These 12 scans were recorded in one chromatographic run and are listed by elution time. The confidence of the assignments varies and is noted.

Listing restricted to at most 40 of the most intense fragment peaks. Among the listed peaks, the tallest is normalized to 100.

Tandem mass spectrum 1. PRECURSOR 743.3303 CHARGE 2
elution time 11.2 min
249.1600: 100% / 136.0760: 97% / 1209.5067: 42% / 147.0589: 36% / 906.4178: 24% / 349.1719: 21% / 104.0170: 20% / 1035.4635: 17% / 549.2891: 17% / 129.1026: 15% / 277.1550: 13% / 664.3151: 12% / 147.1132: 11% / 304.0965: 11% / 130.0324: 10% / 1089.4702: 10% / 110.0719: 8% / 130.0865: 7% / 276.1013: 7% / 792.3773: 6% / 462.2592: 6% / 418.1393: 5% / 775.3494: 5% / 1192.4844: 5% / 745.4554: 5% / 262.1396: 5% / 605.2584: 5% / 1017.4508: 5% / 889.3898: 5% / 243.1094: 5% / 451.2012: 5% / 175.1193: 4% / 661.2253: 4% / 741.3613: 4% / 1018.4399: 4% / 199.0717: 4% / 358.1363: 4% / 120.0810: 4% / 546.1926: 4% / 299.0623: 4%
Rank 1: YIC[+71.0371]ENQDSISS[+27.9949]K, 85% or other, 15%
Molecular formula: C61H96N16O25S | Theoretical neutral mass: 1484.6453 Da | Intensity explained: 79% | Protein: Albumin (ALB, P02768) | Precursor neutral mass: 1484.646 Da
Fragment annotation: 129.1026 [y1-H2O] | 130.0865 [y1-NH3] | 136.0760 [Y immonium] | 147.1132 [y1] | 243.1094 [int NQ] | 249.1600 [a2] | 262.1396 [y2] | 276.1013 [int C[+71.0371]E-CO] | 277.1550 [b2] | 304.0965 [int C[+71.0371]E] | 349.1719 [y3] | 358.1363 [int NQD] | 418.1393 [int C[+71.0371]EN] | 451.2012 [b3] | 462.2592 [y4] | 549.2891 [y5] | 605.2584 [y10(2+)] | 664.3151 [y6] | 775.3494 [y7-NH3] | 792.3773 [y7] | 889.3898 [y8-NH3] | 906.4178 [y8] | 1017.4508 [y9-H2O] | 1018.4399 [y9-NH3] | 1035.4635 [y9] | 1192.4844 [y10-NH3] | 1209.5067 [y10]

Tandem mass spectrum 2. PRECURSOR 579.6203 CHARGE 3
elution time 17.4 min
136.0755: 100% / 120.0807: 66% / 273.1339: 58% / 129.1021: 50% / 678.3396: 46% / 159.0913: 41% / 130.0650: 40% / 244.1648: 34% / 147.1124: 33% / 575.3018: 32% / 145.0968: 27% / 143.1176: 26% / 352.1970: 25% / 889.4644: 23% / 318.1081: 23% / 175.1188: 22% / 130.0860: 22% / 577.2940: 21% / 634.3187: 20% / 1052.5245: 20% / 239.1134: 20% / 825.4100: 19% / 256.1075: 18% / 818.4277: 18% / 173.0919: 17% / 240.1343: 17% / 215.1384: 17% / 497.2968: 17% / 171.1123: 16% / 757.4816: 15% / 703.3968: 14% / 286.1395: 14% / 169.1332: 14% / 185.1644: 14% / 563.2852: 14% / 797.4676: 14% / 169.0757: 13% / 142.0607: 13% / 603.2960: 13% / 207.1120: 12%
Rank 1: [+27.9949]-NWGLSVYADKPETTK, 25% or NWGLS[+27.9949]VYADKPETTK, 10% or other, 65%
The fragments leave the site open.
Precursor neutral mass: 1735.839 Da
Fragment annotation under the best match: 129.1021 [y1-H2O] | 130.0860 [y1-NH3] | 136.0755 [Y immonium] | 147.1124 [y1] | 159.0913 [W immonium] | 575.3018 [y5] | 703.3968 [y6] | 818.4277 [y7] | 889.4644 [y8] | 1052.5245 [y9]

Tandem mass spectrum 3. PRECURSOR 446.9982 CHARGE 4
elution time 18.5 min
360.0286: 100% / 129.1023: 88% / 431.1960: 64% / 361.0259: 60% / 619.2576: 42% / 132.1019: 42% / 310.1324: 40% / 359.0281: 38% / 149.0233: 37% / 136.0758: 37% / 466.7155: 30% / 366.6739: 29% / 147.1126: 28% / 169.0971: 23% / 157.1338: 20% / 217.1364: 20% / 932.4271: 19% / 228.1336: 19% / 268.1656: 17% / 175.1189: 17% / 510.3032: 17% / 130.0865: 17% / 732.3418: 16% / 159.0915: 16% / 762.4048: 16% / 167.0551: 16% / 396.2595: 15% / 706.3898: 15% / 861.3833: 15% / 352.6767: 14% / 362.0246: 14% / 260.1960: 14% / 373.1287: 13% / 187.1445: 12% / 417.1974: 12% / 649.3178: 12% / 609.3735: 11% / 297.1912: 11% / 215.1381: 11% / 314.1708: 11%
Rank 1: HSHAGELEALGGVKPAVL, 80% or other, 20%
Precursor neutral mass: 1783.964 Da
Fragment annotation: 132.1019 [y1] | 228.1336 [int LGG] | 268.1656 [int PAV] | 297.1912 [int KPA] | 310.1324 [b6(2+)] | 314.1708 [int LEA] | 366.6739 [b7(2+)] | 396.2595 [int VKPA] | 431.1960 [b8(2+)] | 466.7155 [b9(2+)] | 619.2576 [b6] | 732.3418 [b7] | 861.3833 [b8] | 932.4271 [b9]

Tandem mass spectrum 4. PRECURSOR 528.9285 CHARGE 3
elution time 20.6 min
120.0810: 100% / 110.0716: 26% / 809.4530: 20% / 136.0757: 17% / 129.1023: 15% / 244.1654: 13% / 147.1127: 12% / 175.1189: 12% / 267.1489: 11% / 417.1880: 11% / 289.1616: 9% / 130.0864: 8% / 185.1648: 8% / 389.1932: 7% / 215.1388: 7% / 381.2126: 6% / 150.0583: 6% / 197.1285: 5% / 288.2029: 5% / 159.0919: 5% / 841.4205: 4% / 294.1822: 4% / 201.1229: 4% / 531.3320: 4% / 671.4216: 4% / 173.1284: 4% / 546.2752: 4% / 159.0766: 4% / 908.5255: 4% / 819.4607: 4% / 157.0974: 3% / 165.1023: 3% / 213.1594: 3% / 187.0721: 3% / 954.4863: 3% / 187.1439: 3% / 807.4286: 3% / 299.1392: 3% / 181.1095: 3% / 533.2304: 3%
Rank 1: FFAQHFTHQFFK, 80% or other, 20%
Precursor neutral mass: 1583.764 Da
Fragment annotation: 110.0716 [H immonium] | 120.0810 [F immonium] | 129.1023 [y1-H2O] | 130.0864 [y1-NH3] | 147.1127 [y1] | 267.1489 [a2] | 294.1822 [y2] | 546.2752 [y8(2+)] | 807.4286 [y6] | 954.4863 [y7]

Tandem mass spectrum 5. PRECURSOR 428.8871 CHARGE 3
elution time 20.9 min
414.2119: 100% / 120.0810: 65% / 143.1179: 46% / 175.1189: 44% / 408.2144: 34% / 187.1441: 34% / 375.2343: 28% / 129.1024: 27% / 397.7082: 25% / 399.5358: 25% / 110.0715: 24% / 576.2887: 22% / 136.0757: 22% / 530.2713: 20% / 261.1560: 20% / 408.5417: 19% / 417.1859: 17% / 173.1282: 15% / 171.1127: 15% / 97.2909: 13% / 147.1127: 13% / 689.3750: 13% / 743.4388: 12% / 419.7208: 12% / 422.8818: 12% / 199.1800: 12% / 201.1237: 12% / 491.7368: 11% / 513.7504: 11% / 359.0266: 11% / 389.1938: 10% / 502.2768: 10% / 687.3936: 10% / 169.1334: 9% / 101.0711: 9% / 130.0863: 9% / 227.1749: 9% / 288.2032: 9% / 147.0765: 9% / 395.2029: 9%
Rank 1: TIVTTLQDSIR plus a calcium ion in place of two protons (+37.947 Da), site not determined, 30% or other, 70%
Precursor neutral mass: 1283.639 Da
Fragment annotation: 101.0711 [Q immonium] | 175.1189 [y1] | 187.1441 [a2] | 288.2032 [y2] | 375.2343 [y3] | 395.2029 [y10(3+)] | 422.8818 [precursor-H2O(3+)]

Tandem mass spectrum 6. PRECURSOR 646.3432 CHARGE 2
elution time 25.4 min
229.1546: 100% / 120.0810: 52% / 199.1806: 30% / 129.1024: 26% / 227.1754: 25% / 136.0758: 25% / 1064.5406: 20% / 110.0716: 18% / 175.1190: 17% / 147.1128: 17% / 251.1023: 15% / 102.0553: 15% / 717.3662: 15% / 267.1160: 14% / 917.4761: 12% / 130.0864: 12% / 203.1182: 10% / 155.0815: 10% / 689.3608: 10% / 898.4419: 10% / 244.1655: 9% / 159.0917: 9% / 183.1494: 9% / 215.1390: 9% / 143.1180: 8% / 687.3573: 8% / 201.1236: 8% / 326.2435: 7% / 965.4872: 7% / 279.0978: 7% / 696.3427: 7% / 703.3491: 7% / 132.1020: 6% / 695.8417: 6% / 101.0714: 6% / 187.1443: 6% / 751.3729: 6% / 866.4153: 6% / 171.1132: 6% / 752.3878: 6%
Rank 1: KETFDVTLEPL, 35% or other, 65%
Precursor neutral mass: 1290.672 Da
Fragment annotation: 102.0553 [E immonium] | 120.0810 [F immonium] | 132.1020 [y1] | 229.1546 [y2] | 917.4761 [b8-NH3]

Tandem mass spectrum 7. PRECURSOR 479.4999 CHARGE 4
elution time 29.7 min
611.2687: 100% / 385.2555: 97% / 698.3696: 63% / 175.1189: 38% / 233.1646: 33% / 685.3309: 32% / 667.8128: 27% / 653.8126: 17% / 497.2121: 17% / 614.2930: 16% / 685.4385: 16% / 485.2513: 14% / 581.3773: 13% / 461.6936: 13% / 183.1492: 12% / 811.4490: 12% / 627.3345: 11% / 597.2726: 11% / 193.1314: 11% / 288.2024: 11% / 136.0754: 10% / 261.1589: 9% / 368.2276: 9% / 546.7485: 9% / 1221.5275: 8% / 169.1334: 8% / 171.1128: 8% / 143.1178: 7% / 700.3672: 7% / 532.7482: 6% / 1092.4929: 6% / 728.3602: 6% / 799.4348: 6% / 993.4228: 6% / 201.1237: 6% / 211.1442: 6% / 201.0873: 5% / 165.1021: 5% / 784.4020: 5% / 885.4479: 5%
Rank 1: LQEAAELEAVELPVPIR plus a calcium ion in place of two protons (+37.947 Da), site not determined, 40% or other, 60%
Precursor neutral mass: 1913.970 Da
Fragment annotation: 175.1189 [y1] | 193.1314 [y3(2+)] | 288.2024 [y2] | 368.2276 [y3-NH3] | 385.2555 [y3] | 581.3773 [y5] | 993.4228 [b9] | 1092.4929 [b10] | 1221.5275 [b11]

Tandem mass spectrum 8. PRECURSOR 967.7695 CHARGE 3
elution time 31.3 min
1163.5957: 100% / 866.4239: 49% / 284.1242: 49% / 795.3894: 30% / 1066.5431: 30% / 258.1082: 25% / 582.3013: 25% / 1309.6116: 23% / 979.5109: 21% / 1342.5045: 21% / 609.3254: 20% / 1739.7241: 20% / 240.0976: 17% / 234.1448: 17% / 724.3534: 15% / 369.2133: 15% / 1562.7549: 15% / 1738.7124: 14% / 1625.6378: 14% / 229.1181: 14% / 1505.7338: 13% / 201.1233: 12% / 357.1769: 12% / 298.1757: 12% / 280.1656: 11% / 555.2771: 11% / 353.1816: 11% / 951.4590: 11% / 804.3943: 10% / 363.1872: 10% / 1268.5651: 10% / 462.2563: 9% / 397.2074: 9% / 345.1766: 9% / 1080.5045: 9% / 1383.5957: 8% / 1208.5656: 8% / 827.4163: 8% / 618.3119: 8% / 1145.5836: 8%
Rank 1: HC[+71.0371]IAEVENDEMPADLPSLAADFVESK, 90%
Molecular formula: C124H193N31O45S2 | Theoretical neutral mass: 2900.3208 Da | Intensity explained: 66% | Protein: Albumin (ALB, P02768) | Precursor neutral mass: 2900.287 Da
Fragment annotation: 201.1233 [int SL] | 229.1181 [int EV] | 234.1448 [y2] | 258.1082 [int AAD] | 280.1656 [int LPS-H2O] | 284.1242 [int PAD] | 298.1757 [int LPS] | 345.1766 [y3-H2O] | 363.1872 [y3] | 369.2133 [int PSLA] | 397.2074 [int PADL] | 462.2563 [y4] | 555.2771 [int PSLAAD] | 582.3013 [y11(2+)] | 609.3254 [y5] | 795.3894 [y7] | 866.4239 [y8] | 979.5109 [y9] | 1066.5431 [y10] | 1145.5836 [y11-H2O] | 1163.5957 [y11]

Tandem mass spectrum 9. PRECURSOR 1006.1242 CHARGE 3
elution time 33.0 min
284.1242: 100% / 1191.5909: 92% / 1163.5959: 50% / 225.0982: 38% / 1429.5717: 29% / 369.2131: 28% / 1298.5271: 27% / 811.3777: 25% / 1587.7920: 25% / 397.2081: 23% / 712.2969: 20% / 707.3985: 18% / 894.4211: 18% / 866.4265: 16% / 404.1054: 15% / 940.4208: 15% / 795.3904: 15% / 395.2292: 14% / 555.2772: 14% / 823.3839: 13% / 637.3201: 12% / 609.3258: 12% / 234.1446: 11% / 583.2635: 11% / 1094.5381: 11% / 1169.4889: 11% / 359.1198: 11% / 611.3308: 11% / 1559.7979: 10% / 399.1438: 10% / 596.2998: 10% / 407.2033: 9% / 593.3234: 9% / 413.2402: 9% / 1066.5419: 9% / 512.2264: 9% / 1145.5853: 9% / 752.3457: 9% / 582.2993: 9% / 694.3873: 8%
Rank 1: SHC[+71.0371]IAEVENDEMPADLPSLAADFVES[+27.9949]K, 25% or SHC[+71.0371]IAEVENDEMPADLPS[+27.9949]LAADFVESK, 15% or other, 60%
The fragments leave the site open.
Precursor neutral mass: 3015.351 Da
Fragment annotation under the best match: 225.0982 [b2] | 284.1242 [int PAD] | 359.1198 [int END] | 369.2131 [int PSLA] | 397.2081 [int PADL] | 399.1438 [b3] | 413.2402 [int IAEV] | 512.2264 [b4] | 555.2772 [int PSLAAD] | 583.2635 [b5] | 596.2998 [y11(2+)] | 637.3201 [y5] | 752.3457 [y6] | 811.3777 [b7] | 823.3839 [y7] | 894.4211 [y8] | 940.4208 [b8] | 1094.5381 [y10] | 1169.4889 [b10] | 1191.5909 [y11] | 1298.5271 [b11] | 1429.5717 [b12] | 1587.7920 [y15]

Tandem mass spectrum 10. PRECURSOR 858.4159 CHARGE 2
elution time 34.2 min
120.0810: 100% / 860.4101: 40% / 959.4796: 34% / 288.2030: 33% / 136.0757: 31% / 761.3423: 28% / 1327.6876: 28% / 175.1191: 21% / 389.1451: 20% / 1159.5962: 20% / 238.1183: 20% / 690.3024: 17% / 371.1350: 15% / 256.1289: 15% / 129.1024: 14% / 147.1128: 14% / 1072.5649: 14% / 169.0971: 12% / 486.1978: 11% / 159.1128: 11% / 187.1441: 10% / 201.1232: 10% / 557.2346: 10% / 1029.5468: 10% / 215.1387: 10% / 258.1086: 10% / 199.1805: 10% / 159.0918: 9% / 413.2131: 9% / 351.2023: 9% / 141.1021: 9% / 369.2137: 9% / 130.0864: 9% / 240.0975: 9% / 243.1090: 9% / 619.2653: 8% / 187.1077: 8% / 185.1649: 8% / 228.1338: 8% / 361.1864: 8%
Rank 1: GN[-17.0265]SFPASLVVAAEEGER, 70% or other, 30%
Precursor neutral mass: 1714.817 Da
Fragment annotation: 120.0810 [F immonium] | 141.1021 [int PA-CO] | 169.0971 [int PA] | 175.1191 [y1] | 201.1232 [int SL] | 238.1183 [int PAS-H2O] | 256.1289 [int PAS] | 361.1864 [y3] | 369.2137 [int PASL] | 371.1350 [b4-H2O] | 389.1451 [b4] | 486.1978 [b5] | 557.2346 [b6] | 619.2653 [y5] | 690.3024 [y6] | 761.3423 [y7] | 860.4101 [y8] | 959.4796 [y9] | 1072.5649 [y10] | 1159.5962 [y11] | 1327.6876 [y13]

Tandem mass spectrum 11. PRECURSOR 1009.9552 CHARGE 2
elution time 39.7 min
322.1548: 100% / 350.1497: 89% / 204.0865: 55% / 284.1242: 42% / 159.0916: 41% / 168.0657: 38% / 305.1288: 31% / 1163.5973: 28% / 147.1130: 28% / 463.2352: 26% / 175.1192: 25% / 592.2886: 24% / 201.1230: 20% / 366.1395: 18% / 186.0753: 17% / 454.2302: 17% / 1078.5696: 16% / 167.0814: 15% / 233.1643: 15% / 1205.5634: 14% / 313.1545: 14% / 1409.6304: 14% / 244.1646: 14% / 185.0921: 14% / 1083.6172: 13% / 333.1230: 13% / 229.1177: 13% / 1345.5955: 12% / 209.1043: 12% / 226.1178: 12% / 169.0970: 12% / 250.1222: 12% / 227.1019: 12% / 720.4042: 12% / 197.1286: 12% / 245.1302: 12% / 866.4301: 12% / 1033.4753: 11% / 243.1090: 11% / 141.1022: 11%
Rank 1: WYLFGM[+15.9949]GNEVDVHAAFF, 85% or other, 15%
Molecular formula: C97H127N21O25S | Theoretical neutral mass: 2017.9033 Da | Intensity explained: 36% | Protein: Ceruloplasmin (CP, P00450) | Precursor neutral mass: 2017.896 Da
Fragment annotation: 159.0916 [W immonium] | 313.1545 [y2] | 322.1548 [a2] | 350.1497 [b2] | 463.2352 [b3] | 592.2886 [y5] | 1205.5634 [y11] | 1409.6304 [y13]

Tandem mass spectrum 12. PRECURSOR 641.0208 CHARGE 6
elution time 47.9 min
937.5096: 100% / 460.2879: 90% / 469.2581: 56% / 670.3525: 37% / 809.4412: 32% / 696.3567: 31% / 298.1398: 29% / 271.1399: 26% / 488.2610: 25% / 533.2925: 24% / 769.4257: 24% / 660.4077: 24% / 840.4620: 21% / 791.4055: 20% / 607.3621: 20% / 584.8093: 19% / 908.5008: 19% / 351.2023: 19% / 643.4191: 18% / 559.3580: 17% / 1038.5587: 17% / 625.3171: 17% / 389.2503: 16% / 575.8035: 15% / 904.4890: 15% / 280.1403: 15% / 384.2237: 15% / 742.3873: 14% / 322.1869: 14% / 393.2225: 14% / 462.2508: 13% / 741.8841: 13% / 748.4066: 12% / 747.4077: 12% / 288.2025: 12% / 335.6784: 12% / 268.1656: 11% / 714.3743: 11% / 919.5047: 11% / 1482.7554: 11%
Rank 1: VDPVNFKLLSHC[+71.0371]LLVTLAAHLPAEFTPAVHASLDK isolated at M+3, 90%
Molecular formula: C177H281N45O48S | Theoretical neutral mass: 3837.0651 Da | Intensity explained: 49% | Protein: Hemoglobin subunit alpha (HBA1, P69905) | Precursor neutral mass: 3840.081 Da (M+3 peak)
Fragment annotation: 268.1656 [int PAV] | 280.1403 [int AAH] | 298.1398 [int PAE] | 322.1869 [int AHL] | 335.6784 [y6(2+)] | 393.2225 [int LAAH] | 462.2508 [y4] | 469.2581 [y9(2+)] | 533.2925 [y5] | 584.8093 [y11-NH3(2+)] | 670.3525 [y6] | 741.8841 [y14(2+)] | 742.3873 [y14(2+) isotope] | 769.4257 [y7] | 840.4620 [y8] | 919.5047 [y9-H2O] | 937.5096 [y9] | 1038.5587 [y10] | 1482.7554 [y14]

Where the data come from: Organism of origin: Homo sapiens. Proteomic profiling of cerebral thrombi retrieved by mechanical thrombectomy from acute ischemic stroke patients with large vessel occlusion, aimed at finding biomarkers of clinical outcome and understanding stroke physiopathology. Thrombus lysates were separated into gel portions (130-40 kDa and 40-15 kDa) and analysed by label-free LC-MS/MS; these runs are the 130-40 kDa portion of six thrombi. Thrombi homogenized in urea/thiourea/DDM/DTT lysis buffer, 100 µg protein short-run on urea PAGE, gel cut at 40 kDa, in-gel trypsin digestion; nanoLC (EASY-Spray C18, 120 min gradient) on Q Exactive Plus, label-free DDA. Proteins were cut into peptides with trypsin. These are HCD spectra.